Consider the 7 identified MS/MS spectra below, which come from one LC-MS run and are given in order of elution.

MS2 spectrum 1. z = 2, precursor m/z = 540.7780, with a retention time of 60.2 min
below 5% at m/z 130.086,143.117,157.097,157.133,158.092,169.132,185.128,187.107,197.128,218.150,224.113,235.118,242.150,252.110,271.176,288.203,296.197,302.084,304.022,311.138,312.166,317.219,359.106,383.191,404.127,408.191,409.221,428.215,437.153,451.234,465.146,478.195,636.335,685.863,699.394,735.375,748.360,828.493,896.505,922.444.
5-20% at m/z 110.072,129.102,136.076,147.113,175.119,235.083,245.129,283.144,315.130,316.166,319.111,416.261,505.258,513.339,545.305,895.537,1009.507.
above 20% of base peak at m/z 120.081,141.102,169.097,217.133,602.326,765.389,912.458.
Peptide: APFYGEQIR (prob. 99%)
Error: +1.3 ppm
Bond coverage: 8 of 8
Protein match: Phosphoglucomutase/phosphomannomutase, alpha/beta/alpha domain II (glmM_1, A0AAI8MLR7)
Organism: Helicobacter cinaedi
Measured neutral mass: 1079.541 Da
Residues whose order the peaks leave open: none
What each peak is: 175.119 is y1, 288.203 is y2, 416.261 is y3, 545.305 is y4, 602.326 is y5, 765.389 is y6, 912.458 is y7, 1009.507 is y8, 505.258 is y8^2+, 169.097 is b2, 316.166 is b3, 158.092 is y1-NH3, 271.176 is y2-NH3, 748.360 is y6-NH3, 141.102 is a2, 217.133 is internal PF-CO, 242.150 is internal QI, 245.129 is internal PF, 283.144 is internal FY-CO, 311.138 is internal FY, 315.130 is internal GEQ, 408.191 is internal PFY, 428.215 is internal GEQI, 478.195 is internal YGEQ, 120.081 is Imm-F, 136.076 is Imm-Y

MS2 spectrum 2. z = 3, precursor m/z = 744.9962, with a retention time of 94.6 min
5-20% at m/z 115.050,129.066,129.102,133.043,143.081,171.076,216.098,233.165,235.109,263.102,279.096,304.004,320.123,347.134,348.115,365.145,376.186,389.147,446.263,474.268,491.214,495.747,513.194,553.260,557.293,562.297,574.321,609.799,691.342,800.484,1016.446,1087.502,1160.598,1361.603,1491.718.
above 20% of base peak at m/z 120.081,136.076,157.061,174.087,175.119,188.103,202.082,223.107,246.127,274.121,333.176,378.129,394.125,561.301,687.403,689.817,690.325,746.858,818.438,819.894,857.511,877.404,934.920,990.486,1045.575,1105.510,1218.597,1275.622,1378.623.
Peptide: NSYDDFLC(cam)IDGDKESGIER (prob. 99%)
Error: +1.2 ppm
Bond coverage: 13 of 18
Protein match: Multifunctional fusion protein (rpoB, A0ABN0B7Z4)
Organism: Helicobacter cinaedi
Measured neutral mass: 2231.967 Da
Residues whose order the peaks leave open: N1-S2, G11-D12, K13-E14, G16-E18
What each peak is: 175.119 is y1, 474.268 is y4, 561.301 is y5, 818.438 is y7, 990.486 is y9, 495.747 is y9^2+, 1105.510 is y10, 553.260 is y10^2+, 1218.597 is y11, 609.799 is y11^2+, 1378.623 is y12, 689.817 is y12^2+, 1491.718 is y13, 819.894 is y14^2+, 877.404 is y15^2+, 934.920 is y16^2+, 1016.446 is y17^2+, 202.082 is b2, 365.145 is b3, 1087.502 is y10-H2O, 1361.603 is y12-NH3, 347.134 is b3-H2O, 348.115 is b3-NH3, 174.087 is a2, 235.109 is internal DF-CO, 246.127 is internal LC(cam)-CO, 263.102 is internal DF, 274.121 is internal LC(cam), 279.096 is internal YD, 376.186 is internal DFL, 378.129 is internal DDF, 389.147 is internal C(cam)ID, 394.125 is internal YDD, 491.214 is internal DDFL, 120.081 is Imm-F, 133.043 is Imm-C(cam), 136.076 is Imm-Y, 690.325 is y12^2+ 13C

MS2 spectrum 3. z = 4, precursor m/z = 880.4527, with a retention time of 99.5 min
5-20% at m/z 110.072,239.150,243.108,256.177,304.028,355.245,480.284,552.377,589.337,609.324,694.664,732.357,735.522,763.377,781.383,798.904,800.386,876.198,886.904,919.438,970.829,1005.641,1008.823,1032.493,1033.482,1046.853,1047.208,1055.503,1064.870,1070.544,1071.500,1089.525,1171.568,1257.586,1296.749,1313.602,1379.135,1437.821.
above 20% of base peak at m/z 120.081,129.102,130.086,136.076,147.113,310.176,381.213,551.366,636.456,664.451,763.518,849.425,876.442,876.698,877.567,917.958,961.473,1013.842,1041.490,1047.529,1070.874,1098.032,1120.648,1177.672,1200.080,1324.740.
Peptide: VRVPVIVNQDGFIC(cam)SHTAQSVRPFSDEVAYK (prob. 99%)
Error: +1.2 ppm
Bond coverage: 21 of 30
Protein match: Pyruvate flavodoxin oxidoreductase subunit alpha (porA, A0AAI8MHN1)
Organism: Helicobacter cinaedi
Measured neutral mass: 3517.782 Da
Residues whose order the peaks leave open: V1-R2, P4-V5, A18-R22, P23-D26
What each peak is: 147.113 is y1, 310.176 is y2, 381.213 is y3, 480.284 is y4, 609.324 is y5, 1055.503 is y9, 798.904 is y14^2+, 849.425 is y15^2+, 917.958 is y16^2+, 961.473 is y17^2+, 1041.490 is y18^2+, 694.664 is y18^3+, 1098.032 is y19^2+, 732.357 is y19^3+, 1171.568 is y20^2+, 781.383 is y20^3+, 1200.080 is y21^2+, 800.386 is y21^3+, 1257.586 is y22^2+, 256.177 is b2, 355.245 is b3, 551.366 is b5, 664.451 is b6, 763.518 is b7, 877.567 is b8, 1120.648 is b10, 1177.672 is b11, 589.337 is b11^2+, 1324.740 is b12, 1437.821 is b13, 970.829 is b26^3+, 1013.842 is b27^3+, 1070.544 is b29^3+, 129.102 is y1-H2O, 130.086 is y1-NH3, 1032.493 is y18-H2O^2+, 1089.525 is y19-NH3^2+, 239.150 is b2-NH3, 120.081 is b2-NH3^2+, 636.456 is a6, 735.522 is a7, 1296.749 is a12, 876.198 is prec-NH3^4+, 243.108 is internal NQ, 110.072 is Imm-H, 136.076 is Imm-Y, 876.442 is prec-NH3^4+ 13C, 876.698 is prec-NH3^4+ 13C2, 1070.874 is b29^3+ 13C

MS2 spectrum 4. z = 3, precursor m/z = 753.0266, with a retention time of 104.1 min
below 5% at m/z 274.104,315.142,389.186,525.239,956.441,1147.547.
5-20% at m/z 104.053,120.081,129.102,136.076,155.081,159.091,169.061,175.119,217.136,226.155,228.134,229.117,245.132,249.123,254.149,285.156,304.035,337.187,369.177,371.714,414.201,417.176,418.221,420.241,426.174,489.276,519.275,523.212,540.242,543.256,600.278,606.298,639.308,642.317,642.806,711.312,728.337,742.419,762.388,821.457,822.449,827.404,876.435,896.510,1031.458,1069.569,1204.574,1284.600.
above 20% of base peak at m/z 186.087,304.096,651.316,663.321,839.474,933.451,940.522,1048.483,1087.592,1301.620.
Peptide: ANVEWGAVEPGVDGNVGSTGWR (prob. 99%)
Error: +0.9 ppm
Bond coverage: 18 of 21
Protein match: Outer membrane protein (HCBAA847_1133, A0AAI8QH29)
Organism: Helicobacter cinaedi
Measured neutral mass: 2256.058 Da
Residues whose order the peaks leave open: A1-N2, G6-A7, G20-W21
What each peak is: 175.119 is y1, 418.221 is y3, 519.275 is y4, 606.298 is y5, 663.321 is y6, 762.388 is y7, 876.435 is y8, 933.451 is y9, 1048.483 is y10, 1147.547 is y11, 1204.574 is y12, 1301.620 is y13, 651.316 is y13^2+, 186.087 is b2, 285.156 is b3, 414.201 is b4, 600.278 is b5, 728.337 is b7, 827.404 is b8, 956.441 is b9, 1031.458 is y10-NH3, 1284.600 is y13-NH3, 642.317 is y13-H2O^2+, 642.806 is y13-NH3^2+, 169.061 is b2-NH3, 711.312 is b7-NH3, 155.081 is internal PG, 228.134 is internal GAV, 229.117 is internal VE, 254.149 is internal PGV, 315.142 is internal WGA, 369.177 is internal PGVD, 540.242 is internal PGVDGN, 159.091 is Imm-W

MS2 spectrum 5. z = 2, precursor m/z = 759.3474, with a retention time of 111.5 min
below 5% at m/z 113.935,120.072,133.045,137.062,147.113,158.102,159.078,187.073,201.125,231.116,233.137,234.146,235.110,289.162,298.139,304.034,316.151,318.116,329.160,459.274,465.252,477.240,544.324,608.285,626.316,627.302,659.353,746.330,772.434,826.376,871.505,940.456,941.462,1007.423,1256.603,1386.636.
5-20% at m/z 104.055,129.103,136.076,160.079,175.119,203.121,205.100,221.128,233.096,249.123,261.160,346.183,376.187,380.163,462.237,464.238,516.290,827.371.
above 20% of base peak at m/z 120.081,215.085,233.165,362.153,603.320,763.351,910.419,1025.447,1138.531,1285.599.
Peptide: MTFIDFC(cam)SGIGGGR (prob. 99%)
Error: -0.0 ppm
Bond coverage: 11 of 13
Protein match: Cytosine-specific methyltransferase (dcm, A0AAI8QFL3)
Organism: Helicobacter cinaedi
Measured neutral mass: 1516.680 Da
Residues whose order the peaks leave open: G9-I10
What each peak is: 175.119 is y1, 289.162 is y3, 346.183 is y4, 516.290 is y6, 603.320 is y7, 763.351 is y8, 910.419 is y9, 1025.447 is y10, 1138.531 is y11, 1285.599 is y12, 1386.636 is y13, 233.096 is b2, 380.163 is b3, 329.160 is y4-NH3, 746.330 is y8-NH3, 215.085 is b2-H2O, 362.153 is b3-H2O, 205.100 is a2, 221.128 is internal TF-CO, 233.165 is internal FI-CO, 249.123 is internal TF, 261.160 is internal FI, 376.187 is internal FID, 104.055 is Imm-M, 120.081 is Imm-F, 133.045 is Imm-C(cam)

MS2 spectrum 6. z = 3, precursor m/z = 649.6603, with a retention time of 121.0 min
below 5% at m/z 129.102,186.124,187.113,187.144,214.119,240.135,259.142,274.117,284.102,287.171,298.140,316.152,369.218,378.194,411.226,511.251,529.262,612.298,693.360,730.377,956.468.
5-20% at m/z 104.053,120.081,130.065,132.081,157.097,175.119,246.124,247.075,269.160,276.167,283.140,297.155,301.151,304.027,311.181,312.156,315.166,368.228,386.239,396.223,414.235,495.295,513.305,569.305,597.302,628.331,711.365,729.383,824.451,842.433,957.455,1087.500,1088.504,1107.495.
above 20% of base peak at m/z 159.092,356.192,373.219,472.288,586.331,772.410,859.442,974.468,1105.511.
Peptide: VGGSIVDTIMDSWNVPTR (prob. 99%)
Error: +1.2 ppm
Bond coverage: 16 of 17
Protein match: Multifunctional fusion protein (rpoB, A0ABN0B7Z4)
Organism: Helicobacter cinaedi
Measured neutral mass: 1945.959 Da
Residues whose order the peaks leave open: V1-G2
What each peak is: 175.119 is y1, 276.167 is y2, 373.219 is y3, 187.113 is y3^2+, 472.288 is y4, 586.331 is y5, 772.410 is y6, 859.442 is y7, 974.468 is y8, 1105.511 is y9, 157.097 is b2, 214.119 is b3, 301.151 is b4, 414.235 is b5, 513.305 is b6, 628.331 is b7, 729.383 is b8, 259.142 is y2-NH3, 356.192 is y3-NH3, 569.305 is y5-NH3, 378.194 is y6-NH3^2+, 956.468 is y8-H2O, 1087.500 is y9-H2O, 283.140 is b4-H2O, 396.223 is b5-H2O, 495.295 is b6-H2O, 711.365 is b8-H2O, 824.451 is b9-H2O, 129.102 is a2, 186.124 is a3, 386.239 is a5, 246.124 is internal SW-CO, 247.075 is internal MD, 274.117 is internal SW, 298.140 is internal VDT-H2O, 315.166 is internal GGSI, 316.152 is internal VDT, 104.053 is Imm-M, 159.092 is Imm-W

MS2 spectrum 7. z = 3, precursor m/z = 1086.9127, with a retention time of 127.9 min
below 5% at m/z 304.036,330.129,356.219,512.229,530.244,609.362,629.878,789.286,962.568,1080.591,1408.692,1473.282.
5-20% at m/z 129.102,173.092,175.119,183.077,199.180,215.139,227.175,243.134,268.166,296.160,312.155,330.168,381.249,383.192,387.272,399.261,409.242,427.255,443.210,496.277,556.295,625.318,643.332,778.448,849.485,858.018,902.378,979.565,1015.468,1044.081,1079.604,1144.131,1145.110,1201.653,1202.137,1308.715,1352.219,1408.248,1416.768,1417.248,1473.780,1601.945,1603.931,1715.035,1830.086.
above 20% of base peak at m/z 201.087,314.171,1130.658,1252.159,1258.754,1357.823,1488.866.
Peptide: EAILESLTDEAEGADILMVKPALAYLDIVR (prob. 99%)
Error: +1.8 ppm
Bond coverage: 21 of 29
Protein match: Delta-aminolevulinic acid dehydratase (hemB, A0AAI8QH67)
Organism: Helicobacter cinaedi
Measured neutral mass: 3257.716 Da
Residues whose order the peaks leave open: E1-A2, T8-D9, G13-D15, P21-A22, Y25-D27, I28-V29
What each peak is: 175.119 is y1, 387.272 is y3, 778.448 is y6, 849.485 is y7, 962.568 is y8, 1130.658 is y10, 1258.754 is y11, 629.878 is y11^2+, 1357.823 is y12, 1488.866 is y13, 1601.945 is y14, 1715.035 is y15, 858.018 is y15^2+, 979.565 is y18^2+, 1044.081 is y19^2+, 1079.604 is y20^2+, 1144.131 is y21^2+, 1252.159 is y23^2+, 1308.715 is y24^2+, 1352.219 is y25^2+, 1473.282 is y27^2+, 201.087 is b2, 314.171 is b3, 427.255 is b4, 556.295 is b5, 643.332 is b6, 183.077 is b2-H2O, 296.160 is b3-H2O, 409.242 is b4-H2O, 625.318 is b6-H2O, 173.092 is a2, 399.261 is a4, 199.180 is internal IL-CO, 215.139 is internal LT, 227.175 is internal IL, 243.134 is internal LE, 312.155 is internal LES-H2O, 330.129 is internal EAE, 330.168 is internal LES, 356.219 is internal ILE, 1473.780 is y27^2+ 13C

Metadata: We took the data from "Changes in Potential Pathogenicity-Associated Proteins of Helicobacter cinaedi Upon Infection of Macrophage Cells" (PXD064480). This sample is of Helicobacter cinaedi CCUG 18818 = ATCC BAA-847 origin. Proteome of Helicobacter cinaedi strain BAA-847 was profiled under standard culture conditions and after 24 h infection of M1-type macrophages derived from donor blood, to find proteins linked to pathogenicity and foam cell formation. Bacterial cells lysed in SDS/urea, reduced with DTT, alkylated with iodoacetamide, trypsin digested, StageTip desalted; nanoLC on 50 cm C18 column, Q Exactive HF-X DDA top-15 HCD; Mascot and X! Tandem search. The sample: strain: ATCC BAA-847. Cleaved with trypsin.